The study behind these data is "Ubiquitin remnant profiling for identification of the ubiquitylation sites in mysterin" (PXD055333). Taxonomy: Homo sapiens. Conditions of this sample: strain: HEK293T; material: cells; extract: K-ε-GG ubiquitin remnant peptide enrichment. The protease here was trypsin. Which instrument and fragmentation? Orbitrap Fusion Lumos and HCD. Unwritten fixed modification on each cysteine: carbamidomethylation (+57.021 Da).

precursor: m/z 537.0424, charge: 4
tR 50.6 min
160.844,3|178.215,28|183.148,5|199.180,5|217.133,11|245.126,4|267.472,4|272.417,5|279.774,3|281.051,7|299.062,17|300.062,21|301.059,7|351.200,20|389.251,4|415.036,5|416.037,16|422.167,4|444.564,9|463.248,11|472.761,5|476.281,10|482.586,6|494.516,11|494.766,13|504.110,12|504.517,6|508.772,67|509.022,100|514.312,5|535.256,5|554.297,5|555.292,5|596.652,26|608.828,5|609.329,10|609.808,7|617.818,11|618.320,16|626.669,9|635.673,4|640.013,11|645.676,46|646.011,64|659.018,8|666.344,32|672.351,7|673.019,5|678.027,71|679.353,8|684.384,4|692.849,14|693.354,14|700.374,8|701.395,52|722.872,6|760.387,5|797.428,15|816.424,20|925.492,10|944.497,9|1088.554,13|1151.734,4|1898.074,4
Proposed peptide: IPFIRPADQYKDPQSK[GG]K
Estimated confidence: likely, 75%
Lower-ranked matches: IPFIRPADQYKDPQSKK[GG] - long shot, 20%
The fragments leave the site open.
From protein: Unconventional myosin-VI (MYO6, Q9UM54) | Position in protein: 1182-1198 | Species: Homo sapiens | Measured neutral mass: 2144.140 Da
Ion assignments (top candidate): [(183.148, "a2"), (351.200, "y5++"), (389.251, "y2"), (472.761, "y7++"), (476.281, "y3"), (508.772, "y16++++"), (509.022, "y16++++ iso1"), (514.312, "int PFIR"), (535.256, "int DQYK"), (554.297, "y8++"), (555.292, "int PQSK[GG]"), (596.652, "y14+++"), (609.808, "y9-NH3++"), (618.320, "y9++"), (645.676, "y15+++"), (646.011, "y15+++ iso1"), (678.027, "y16+++"), (701.395, "y5"), (816.424, "y6")]